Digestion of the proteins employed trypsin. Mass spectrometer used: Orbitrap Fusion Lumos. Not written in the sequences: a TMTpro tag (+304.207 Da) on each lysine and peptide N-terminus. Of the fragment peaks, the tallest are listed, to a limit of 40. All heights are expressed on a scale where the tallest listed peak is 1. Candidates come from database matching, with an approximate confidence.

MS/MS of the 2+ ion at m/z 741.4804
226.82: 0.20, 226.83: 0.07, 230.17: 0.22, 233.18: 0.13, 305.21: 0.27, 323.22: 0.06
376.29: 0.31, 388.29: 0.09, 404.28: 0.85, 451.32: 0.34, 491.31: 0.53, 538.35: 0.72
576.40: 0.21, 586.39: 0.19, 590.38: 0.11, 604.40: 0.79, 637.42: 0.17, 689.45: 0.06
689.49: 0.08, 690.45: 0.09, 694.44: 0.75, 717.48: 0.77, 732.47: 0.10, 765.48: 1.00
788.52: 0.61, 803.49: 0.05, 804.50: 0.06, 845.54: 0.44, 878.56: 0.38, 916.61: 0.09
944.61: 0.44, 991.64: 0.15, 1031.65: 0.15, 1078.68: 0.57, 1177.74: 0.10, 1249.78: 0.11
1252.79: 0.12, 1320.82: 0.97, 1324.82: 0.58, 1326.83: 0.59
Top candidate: VSLIAGVSK, probability 99%
Mods: only the fixed ones
Molecular formula: C55[13C]14H122N12[15N]4O18
Calculated mass: 1480.9474 Da
Neutral mass: 1480.946 Da
Stretches of unproven order: none
Interpreted peaks: y1 451.32, y2 538.35, y3 637.42, y4 694.44, y5 765.48, y6 878.56, y7 991.64, y8 1078.68, b1 404.28, b2 491.31, b3 604.40, b4 717.48, b5 788.52, b6 845.54, b7 944.61, b8 1031.65, b3-H2O 586.39, a1 376.29, a3 576.40, a4 689.49, a7 916.61, p-H2O++ 732.47, intact tag 305.21